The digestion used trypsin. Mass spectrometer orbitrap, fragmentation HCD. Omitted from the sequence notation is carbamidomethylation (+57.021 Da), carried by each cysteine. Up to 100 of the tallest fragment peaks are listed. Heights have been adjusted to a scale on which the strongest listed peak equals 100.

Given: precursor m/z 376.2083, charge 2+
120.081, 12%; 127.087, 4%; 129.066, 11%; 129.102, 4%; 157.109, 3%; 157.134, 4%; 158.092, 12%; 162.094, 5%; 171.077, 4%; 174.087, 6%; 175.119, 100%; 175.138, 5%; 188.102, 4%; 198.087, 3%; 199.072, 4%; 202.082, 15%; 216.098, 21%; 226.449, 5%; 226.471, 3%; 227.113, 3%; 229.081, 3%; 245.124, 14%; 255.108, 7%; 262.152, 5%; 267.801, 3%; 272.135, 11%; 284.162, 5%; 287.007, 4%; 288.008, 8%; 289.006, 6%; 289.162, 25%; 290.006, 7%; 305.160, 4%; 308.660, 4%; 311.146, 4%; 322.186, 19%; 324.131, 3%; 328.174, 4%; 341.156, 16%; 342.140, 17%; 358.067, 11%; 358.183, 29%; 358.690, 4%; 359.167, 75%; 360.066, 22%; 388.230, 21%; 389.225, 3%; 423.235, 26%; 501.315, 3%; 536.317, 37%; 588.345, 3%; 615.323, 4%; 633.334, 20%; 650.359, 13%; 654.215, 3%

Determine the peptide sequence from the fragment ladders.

Precursor at m/z 376.2083 and 2+, hence neutral mass 750.402 Da.

The y series is read from the C-terminus and starts from water plus a proton (19.018):
y1 175.119: +156.101 = R
y2 322.186: +147.067 = F
y3 423.235: +101.049 = T
y4 536.317: +113.082 = L/I
Spacing between the final y ion and MH+: 215.09 = a mass that would fit N + T, or Q + S

In the b series, reading runs from the N-terminus and begins at a proton (1.007):
b? 129.066: +128.059 = a mass that would fit Q, or A + G
b? 216.098: +87.032 = S

So far the sequence reads <gap 128.059>SLTFR, with masses in place of the unread parts. I and L are not distinguished.

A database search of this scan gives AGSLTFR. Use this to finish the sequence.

128.059: AG, 128.059 by calculation
Calculated mass 750.402 Da; observed 750.402 Da.

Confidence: probable
Explained peaks: immonium F = 120.081, b2 = 129.066, y1-H2O = 157.109, y1-NH3 = 158.092, y1 = 175.119, a3 = 188.102, b3-H2O = 198.087, b3 = 216.098, y2-NH3 = 305.160, y2 = 322.186, y3 = 423.235, y4 = 536.317